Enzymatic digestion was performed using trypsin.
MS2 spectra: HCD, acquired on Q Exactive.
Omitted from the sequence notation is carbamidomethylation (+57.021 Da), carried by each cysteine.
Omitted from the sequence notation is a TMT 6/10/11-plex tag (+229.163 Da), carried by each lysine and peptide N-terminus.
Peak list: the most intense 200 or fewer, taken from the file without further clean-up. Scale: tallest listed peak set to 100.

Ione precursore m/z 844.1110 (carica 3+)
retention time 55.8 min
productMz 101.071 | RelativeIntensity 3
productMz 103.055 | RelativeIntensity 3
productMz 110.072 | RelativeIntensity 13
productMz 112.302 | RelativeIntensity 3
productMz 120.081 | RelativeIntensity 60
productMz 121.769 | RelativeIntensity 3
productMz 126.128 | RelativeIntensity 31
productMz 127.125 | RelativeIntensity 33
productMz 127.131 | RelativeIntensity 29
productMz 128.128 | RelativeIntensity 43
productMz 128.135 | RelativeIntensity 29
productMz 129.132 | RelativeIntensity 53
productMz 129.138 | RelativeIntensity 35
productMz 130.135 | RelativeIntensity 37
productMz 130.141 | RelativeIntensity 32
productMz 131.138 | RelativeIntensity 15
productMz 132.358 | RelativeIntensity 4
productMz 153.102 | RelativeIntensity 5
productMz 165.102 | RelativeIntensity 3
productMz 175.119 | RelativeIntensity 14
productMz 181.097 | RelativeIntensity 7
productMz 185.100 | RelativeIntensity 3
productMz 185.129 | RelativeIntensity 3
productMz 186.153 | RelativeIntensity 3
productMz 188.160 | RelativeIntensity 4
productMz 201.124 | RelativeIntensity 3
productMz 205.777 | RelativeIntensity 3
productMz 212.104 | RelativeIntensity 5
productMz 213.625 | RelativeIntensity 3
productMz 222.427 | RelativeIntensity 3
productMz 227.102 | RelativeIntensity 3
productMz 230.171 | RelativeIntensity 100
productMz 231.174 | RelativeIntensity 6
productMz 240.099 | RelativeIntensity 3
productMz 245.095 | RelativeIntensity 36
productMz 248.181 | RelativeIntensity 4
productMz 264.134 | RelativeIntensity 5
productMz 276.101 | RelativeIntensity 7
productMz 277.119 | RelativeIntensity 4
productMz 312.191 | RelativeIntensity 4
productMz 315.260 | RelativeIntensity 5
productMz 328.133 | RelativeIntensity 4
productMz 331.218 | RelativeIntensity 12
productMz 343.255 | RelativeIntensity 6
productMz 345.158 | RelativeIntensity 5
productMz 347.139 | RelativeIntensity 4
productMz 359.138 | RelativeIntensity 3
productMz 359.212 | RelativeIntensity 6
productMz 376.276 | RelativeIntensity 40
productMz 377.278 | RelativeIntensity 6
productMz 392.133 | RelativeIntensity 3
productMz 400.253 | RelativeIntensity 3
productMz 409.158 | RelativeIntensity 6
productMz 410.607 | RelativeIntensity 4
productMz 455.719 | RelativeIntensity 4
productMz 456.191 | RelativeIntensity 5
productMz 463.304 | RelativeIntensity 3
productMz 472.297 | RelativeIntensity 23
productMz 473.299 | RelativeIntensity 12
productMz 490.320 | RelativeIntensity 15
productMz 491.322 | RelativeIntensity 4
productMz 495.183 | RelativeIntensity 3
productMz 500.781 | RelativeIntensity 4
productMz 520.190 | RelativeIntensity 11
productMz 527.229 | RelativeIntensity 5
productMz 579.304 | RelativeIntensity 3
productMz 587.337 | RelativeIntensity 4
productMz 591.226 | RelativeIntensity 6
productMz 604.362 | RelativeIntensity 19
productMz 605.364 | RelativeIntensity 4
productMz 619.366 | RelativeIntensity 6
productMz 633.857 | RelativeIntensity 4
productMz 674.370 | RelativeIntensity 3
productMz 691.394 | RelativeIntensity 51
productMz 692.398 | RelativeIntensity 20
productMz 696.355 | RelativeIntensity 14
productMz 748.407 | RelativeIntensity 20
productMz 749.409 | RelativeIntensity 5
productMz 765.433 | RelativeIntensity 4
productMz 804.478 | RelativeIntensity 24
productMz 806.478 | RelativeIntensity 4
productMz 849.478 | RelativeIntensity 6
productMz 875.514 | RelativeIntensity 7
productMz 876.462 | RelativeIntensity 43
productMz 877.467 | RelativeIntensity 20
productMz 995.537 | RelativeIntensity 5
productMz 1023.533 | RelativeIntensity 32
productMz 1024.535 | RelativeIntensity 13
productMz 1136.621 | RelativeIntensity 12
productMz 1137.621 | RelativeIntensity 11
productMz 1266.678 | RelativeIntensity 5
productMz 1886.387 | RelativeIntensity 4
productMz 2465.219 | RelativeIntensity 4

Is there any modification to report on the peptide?
Yes. To be listed: oxidation on M9 and oxidation on M10.

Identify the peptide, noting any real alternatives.
IEFEQFLPM(+15.99)M(+15.99)QAISNNK [near certain, 99%]

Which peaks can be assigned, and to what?
* 101.071 = immonium Q
* 120.081 = immonium F
* 126.128 = reporter
* 127.125 = reporter
* 127.131 = reporter
* 128.128 = reporter
* 128.135 = reporter
* 129.132 = reporter
* 129.138 = reporter
* 130.135 = reporter
* 130.141 = reporter
* 131.138 = reporter
* 185.129 = int AI
* 201.124 = int IS
* 230.171 = intact tag
* 231.174 = intact tag isotope
* 245.095 = int PM(+15.99)
* 276.101 = int M(+15.99)Q
* 277.119 = int EF
* 315.260 = a1
* 343.255 = b1
* 347.139 = int M(+15.99)QA
* 376.276 = y1
* 377.278 = y1 isotope
* 392.133 = int PM(+15.99)M(+15.99)
* 472.297 = b2
* 473.299 = b2 isotope
* 490.320 = y2
* 491.322 = y2 isotope
* 520.190 = int PM(+15.99)M(+15.99)Q
* 587.337 = y3-NH3
* 591.226 = int PM(+15.99)M(+15.99)QA
* 604.362 = y3
* 605.364 = y3 isotope
* 619.366 = b3
* 674.370 = y4-NH3
* 691.394 = y4
* 692.398 = y4 isotope
* 748.407 = b4
* 749.409 = b4 isotope
* 804.478 = y5
* 875.514 = y6
* 876.462 = b5
* 877.467 = b5 isotope
* 995.537 = a6
* 1023.533 = b6
* 1024.535 = b6 isotope
* 1136.621 = b7
* 1137.621 = b7 isotope

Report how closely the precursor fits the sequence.
The calculated m/z equals 844.1077; accordingly, the error equals +3.9 ppm.

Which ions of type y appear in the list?
y1, y2, y3, y4, y5 and y6.